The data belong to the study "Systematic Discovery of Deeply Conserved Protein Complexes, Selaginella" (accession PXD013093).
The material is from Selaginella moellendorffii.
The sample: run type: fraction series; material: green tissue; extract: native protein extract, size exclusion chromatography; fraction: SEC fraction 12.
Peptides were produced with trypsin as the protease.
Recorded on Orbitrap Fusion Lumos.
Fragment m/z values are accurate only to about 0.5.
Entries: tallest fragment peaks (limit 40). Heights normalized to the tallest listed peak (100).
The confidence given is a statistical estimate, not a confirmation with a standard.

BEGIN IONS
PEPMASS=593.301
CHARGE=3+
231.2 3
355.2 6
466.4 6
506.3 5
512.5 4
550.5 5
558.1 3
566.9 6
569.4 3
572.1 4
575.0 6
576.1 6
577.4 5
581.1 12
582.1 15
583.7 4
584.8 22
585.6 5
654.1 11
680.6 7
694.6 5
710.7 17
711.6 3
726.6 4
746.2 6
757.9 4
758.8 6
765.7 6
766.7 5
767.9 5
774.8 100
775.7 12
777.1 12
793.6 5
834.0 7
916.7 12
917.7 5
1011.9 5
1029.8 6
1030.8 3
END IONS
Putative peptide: TEGALNDLAQAIDPHGR (confidence 0.99)
Molecular formula: C74H120N24O27
Theoretical neutral mass: 1776.8755 Da
Share of listed intensity explained: 41%
Cleavages seen: 6 of 16
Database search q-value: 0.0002
Precursor neutral mass: 1776.881 Da
Order not fixed by the main ion series: T1-E2, N6-A11, I12-D13, P14-R17
Assignments:
m/z 466.4: y4+
m/z 694.6: y6+
m/z 654.1: y12++
m/z 710.7: y13++
m/z 746.2: y14++
m/z 774.8: y15++
m/z 231.2: b2+
m/z 569.4: b6-NH3+